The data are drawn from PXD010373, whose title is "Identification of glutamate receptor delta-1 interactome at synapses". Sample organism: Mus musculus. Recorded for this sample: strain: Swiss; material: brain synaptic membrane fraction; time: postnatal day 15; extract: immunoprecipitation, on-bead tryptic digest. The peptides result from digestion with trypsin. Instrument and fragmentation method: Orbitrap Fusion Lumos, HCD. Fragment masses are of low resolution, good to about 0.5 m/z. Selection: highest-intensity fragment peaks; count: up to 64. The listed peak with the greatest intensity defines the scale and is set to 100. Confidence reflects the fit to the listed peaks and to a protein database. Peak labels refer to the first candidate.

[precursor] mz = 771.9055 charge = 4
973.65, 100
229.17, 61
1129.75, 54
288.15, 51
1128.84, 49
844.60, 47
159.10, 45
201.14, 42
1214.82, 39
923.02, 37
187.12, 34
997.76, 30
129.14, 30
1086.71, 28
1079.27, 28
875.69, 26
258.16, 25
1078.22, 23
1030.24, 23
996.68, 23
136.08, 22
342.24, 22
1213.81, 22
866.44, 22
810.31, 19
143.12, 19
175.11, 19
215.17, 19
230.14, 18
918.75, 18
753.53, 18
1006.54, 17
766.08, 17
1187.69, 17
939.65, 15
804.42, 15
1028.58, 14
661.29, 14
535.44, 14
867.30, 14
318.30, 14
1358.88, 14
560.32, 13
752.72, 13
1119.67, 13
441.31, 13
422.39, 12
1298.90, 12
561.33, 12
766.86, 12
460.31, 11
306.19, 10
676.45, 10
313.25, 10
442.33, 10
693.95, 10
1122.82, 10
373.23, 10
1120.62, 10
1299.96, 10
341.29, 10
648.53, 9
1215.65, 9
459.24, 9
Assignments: 373.23 y3, 187.12 y3 2+, 460.31 y4, 676.45 y6, 804.42 y7, 1006.54 y9, 1119.67 y10, 996.68 y18 2+, 1078.22 y19 2+, 1128.84 y20 2+, 1213.81 y22 2+, 1298.90 y24 2+, 229.17 b2, 342.24 b3, 129.14 y1-H2O, 258.16 y2-H2O, 201.14 a2, 560.32 y10 2+ or y15 3+, 136.08 imm. Y, 1120.62 y10 13C
Peptide call: VELFGLGITYDQASTKELITTKDTSPEK - very strong
Precursor mass error: +0.5 ppm | Share of listed intensity explained: 33% | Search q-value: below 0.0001